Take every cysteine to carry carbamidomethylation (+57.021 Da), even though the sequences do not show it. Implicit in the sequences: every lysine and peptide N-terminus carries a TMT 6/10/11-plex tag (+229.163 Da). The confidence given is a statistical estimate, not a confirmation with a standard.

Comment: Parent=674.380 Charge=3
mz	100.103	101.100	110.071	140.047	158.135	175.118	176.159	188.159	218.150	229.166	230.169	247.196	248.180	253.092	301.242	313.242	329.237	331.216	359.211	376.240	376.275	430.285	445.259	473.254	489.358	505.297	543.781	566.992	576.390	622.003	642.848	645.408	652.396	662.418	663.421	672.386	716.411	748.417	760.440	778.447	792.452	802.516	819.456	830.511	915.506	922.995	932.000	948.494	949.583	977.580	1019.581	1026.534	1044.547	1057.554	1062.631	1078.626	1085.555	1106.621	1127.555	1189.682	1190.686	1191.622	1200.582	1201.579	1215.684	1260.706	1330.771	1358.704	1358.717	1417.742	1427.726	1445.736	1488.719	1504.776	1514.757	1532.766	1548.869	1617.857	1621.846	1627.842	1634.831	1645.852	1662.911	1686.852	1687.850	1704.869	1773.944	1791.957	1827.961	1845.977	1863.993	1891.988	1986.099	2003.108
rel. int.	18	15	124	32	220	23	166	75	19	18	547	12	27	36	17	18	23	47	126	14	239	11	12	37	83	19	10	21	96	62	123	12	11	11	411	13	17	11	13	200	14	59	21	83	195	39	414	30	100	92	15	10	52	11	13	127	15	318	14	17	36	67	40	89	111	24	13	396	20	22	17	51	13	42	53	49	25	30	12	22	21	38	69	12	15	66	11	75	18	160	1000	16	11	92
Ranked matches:
  ENKFEHDSSLK	99%
Mods: only the fixed ones | Chemical formula: C81[13C]12H148N19[15N]3O27 | Calculated monoisotopic mass: 2020.1198 Da | Bond coverage: 10 of 10 | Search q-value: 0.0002 | Taxon: Nematostella vectensis | Observed mass: 2020.118 Da | Residues the ladder does not order: none
Explained peaks:
imm(H): 110.07
tag ion: 230.17
internal-HD: 253.09
a1+: 331.22
b1+: 359.21
y1+: 376.28
a2+: 445.26
b2+: 473.25
y2+: 489.36
y3+: 576.39
y4-H2O+: 645.41
y4+: 663.42
internal-NKFE: 748.42
y5-H2O+: 760.44
y5+: 778.45
a3+: 802.52
b3+: 830.51
y6+: 915.51
a4+: 949.58
b4+: 977.58
y7-H2O+: 1026.53
y7+: 1044.55
a5+: 1078.63
b5+: 1106.62
y8+: 1191.62
b7+: 1358.70
a8+: 1417.74
b8-H2O+: 1427.73
b8+: 1445.74
a9+: 1504.78
b9-H2O+: 1514.76
b9+: 1532.77
y9+: 1548.87
a10+: 1617.86
b10-H2O+: 1627.84
b10+: 1645.85
y10+: 1662.91

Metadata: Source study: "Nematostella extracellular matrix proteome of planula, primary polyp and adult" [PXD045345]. Origin (species): Nematostella vectensis. Sample conditions: material: decellularized mesoglea (extracellular matrix). The sample was digested using trypsin. The instrument in this experiment was Q Exactive.